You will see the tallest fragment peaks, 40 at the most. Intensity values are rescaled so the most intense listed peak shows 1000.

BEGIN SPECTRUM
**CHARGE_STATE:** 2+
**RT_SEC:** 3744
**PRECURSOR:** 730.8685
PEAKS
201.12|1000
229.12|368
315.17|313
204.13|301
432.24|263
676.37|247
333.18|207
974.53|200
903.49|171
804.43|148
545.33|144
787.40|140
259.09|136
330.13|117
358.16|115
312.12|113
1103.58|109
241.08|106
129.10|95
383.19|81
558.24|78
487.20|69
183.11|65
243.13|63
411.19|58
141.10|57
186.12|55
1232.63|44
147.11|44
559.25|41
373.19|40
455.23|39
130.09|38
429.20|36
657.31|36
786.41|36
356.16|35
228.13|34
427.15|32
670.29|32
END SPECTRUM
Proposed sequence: DLEEAVQMLVEGK
How sure: 99%
Elemental formula: C62H105N15O23S | Calculated monoisotopic mass: 1459.7228 Da | Precursor error: -0.3 ppm | Explained intensity: 92% | Cleavages seen: 11 of 12 | Protein: CUE domain-containing protein 2 (CUEDC2, Q9H467) | Species: Homo sapiens | Stretches of unproven order: D1-L2
Identified fragments: y1-H2O (129.10) | y1-NH3 (130.09) | y1 (147.11) | y2-H2O (186.12) | a2 (201.12) | y2 (204.13) | internal-VQ (228.13) | b2 (229.12) | internal-EE-H2O (241.08) | internal-LE (243.13) | internal-EE (259.09) | internal-EEA-H2O (312.12) | y3-H2O (315.17) | internal-EEA (330.13) | y3 (333.18) | b3 (358.16) | internal-QML (373.19) | internal-EEAV (429.20) | y4 (432.24) | b4 (487.20) | y5 (545.33) | b5 (558.24) | b6 (657.31) | y6 (676.37) | y7-H2O (786.41) | y7-NH3 (787.40) | y7 (804.43) | y8 (903.49) | y9 (974.53) | y10 (1103.58) | y11 (1232.63)

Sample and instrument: Organism: Homo sapiens. The peptide ions were fragmented by HCD.